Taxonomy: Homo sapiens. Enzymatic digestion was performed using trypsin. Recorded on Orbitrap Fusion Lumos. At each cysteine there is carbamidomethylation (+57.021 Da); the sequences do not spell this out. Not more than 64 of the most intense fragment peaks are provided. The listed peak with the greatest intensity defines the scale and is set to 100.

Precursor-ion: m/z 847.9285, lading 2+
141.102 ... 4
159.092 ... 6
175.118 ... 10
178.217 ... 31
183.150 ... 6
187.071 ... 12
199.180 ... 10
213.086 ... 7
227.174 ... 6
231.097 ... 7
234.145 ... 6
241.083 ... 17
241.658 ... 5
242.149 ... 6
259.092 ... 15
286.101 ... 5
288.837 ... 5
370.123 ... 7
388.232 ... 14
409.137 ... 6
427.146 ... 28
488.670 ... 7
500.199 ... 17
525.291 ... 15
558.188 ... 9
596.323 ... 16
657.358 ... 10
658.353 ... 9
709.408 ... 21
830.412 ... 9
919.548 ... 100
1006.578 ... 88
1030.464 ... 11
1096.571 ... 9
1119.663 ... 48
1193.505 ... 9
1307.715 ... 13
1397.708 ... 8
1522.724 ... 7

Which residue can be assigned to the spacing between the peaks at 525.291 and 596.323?
The gap equals 71.032 and corresponds to alanine (A), which has a residue mass of 71.037.

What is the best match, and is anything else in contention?
EEEGMLSPILAHGGVR (99%)

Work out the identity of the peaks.
919.548 -> y9, 1006.578 -> y10, 1119.663 -> y11, 427.146 -> b4-H2O, 709.408 -> y7, 241.083 -> b2-H2O, 596.323 -> y6, 259.092 -> b2, 525.291 -> y5, 388.232 -> y4, 1307.715 -> y13, 187.071 -> EG internal, 175.118 -> y1, 199.180 -> IL-CO internal, 558.188 -> b5-H2O, 370.123 -> b3-H2O, 231.097 -> a2, 227.174 -> IL internal

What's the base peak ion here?
Peak at m/z 919.548, assigned y9: the last 9 residues (PILAHGGVR), charge 1+.

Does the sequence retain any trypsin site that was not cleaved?
None.

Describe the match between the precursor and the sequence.
m/z (calc) = 847.9302; error = -2.0 ppm.

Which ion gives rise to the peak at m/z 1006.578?
The annotation at m/z 1006.578 is y10, which stands for the last 10 residues (SPILAHGGVR), charge 1+.